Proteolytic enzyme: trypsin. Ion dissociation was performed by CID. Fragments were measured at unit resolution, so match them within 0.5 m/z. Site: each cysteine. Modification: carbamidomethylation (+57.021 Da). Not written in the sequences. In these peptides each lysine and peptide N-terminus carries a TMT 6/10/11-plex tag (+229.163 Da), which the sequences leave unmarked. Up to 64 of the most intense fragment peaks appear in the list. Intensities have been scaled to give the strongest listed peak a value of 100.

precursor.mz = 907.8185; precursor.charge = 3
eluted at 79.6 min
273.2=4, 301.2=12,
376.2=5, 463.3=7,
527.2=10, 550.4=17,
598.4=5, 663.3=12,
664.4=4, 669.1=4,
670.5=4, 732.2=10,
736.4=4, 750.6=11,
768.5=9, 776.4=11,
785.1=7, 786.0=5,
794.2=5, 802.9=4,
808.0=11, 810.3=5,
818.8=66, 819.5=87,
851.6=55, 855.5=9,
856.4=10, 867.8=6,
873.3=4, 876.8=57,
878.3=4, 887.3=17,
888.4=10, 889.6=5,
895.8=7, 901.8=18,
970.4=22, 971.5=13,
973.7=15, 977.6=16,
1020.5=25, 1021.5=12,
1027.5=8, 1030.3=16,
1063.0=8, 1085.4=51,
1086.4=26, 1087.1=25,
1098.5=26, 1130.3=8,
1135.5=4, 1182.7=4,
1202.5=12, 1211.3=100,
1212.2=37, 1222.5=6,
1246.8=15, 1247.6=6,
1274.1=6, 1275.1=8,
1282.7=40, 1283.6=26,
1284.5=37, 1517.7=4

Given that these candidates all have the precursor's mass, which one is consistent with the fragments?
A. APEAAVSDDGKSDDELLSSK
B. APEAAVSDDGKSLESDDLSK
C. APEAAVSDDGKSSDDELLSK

Selected: A, APEAAVSDDGKSDDELLSSK.

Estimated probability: 99%
Peak identities: 376.2 (y1 +K) | 463.3 (y2 +S) | 550.4 (y3 +S) | 663.3 (y4 +L) | 776.4 (y5 +L) | 1020.5 (y7 +DE) | 1135.5 (y8 +D) | 1222.5 (y9 +S) | 818.8 (y11^2 +GK) | 876.8 (y12^2 +D) | 977.6 (y14^2 +SD) | 1027.5 (y15^2 +V) | 1063.0 (y16^2 +A) | 1098.5 (y17^2 +A) | 1211.3 (y19^2 +PE) | 808.0 (y19^3) | 301.2 (b1 +A) | 527.2 (b3 +PE) | 598.4 (b4 +A) | 768.5 (b6 +AV) | 855.5 (b7 +S) | 970.4 (b8 +D) | 1085.4 (b9 +D) | 750.6 (b11^2 +GK) | 794.2 (b12^2 +S) | 851.6 (b13^2 +D) | 973.7 (b15^2 +DE) | 1030.3 (b16^2 +L) | 1130.3 (b18^2 +LS) | 785.1 (b12-H2O^2) | 273.2 (a1) | 901.8 (precursor-H2O^3) | 664.4 (y4 iso1) | 971.5 (b8 iso1) | 1021.5 (y7 iso1) | 1086.4 (b9 iso1)